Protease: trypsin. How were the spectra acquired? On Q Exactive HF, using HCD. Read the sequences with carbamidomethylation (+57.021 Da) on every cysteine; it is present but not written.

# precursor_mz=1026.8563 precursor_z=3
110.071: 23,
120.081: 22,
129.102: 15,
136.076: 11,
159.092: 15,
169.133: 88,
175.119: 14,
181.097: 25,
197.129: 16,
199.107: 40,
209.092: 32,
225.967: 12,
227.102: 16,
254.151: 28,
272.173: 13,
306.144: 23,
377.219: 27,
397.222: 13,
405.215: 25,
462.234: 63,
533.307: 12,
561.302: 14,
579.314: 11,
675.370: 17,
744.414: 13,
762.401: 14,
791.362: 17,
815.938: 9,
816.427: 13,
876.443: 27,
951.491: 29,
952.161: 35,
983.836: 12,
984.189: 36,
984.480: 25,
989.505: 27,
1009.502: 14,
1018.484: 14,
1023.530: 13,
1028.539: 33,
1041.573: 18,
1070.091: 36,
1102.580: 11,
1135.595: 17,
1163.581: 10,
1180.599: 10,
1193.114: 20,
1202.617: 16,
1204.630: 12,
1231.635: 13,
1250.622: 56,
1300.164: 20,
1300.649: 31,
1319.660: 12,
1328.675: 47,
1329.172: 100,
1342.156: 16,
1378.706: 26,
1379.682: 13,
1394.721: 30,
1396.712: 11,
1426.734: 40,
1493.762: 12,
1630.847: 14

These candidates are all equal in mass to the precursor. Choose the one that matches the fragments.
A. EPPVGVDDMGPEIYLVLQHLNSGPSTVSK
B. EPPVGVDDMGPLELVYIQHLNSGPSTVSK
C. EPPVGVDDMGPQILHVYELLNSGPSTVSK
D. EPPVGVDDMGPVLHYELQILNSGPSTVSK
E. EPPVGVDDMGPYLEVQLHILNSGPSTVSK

Answer: C (EPPVGVDDMGPQILHVYELLNSGPSTVSK). b and y ions with a match: 14 for A, 14 for B, 19 for C, 14 for D and 14 for E.

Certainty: 0.99
Labelled peaks: 675.370 = y7 | 762.401 = y8 +S | 876.443 = y9 +N | 1231.635 = y12 +ELL | 1394.721 = y13 +Y | 1493.762 = y14 +V | 1630.847 = y15 +H | 815.938 = y15(2+) | 1041.573 = y19(2+) | 1070.091 = y20(2+) +G | 1135.595 = y21(2+) +M | 1193.114 = y22(2+) +D | 1250.622 = y23(2+) +D | 1300.164 = y24(2+) +V | 1328.675 = y25(2+) +G | 1426.734 = y27(2+) +PV | 951.491 = y27(3+) | 227.102 = b2 +EP | 579.314 = b6 | 1202.617 = b22(2+) | 129.102 = y1-18 | 1319.660 = y25-18(2+) | 209.092 = b2-18 | 306.144 = b3-18 | 405.215 = b4-18 | 462.234 = b5-18 | 561.302 = b6-18 | 791.362 = b8-18 | 199.107 = a2 | 169.133 = int. PV-28 | 197.129 = int. PV | 254.151 = int. PVG | 110.071 = imm H | 136.076 = imm Y | 1329.172 = y25(2+) M+1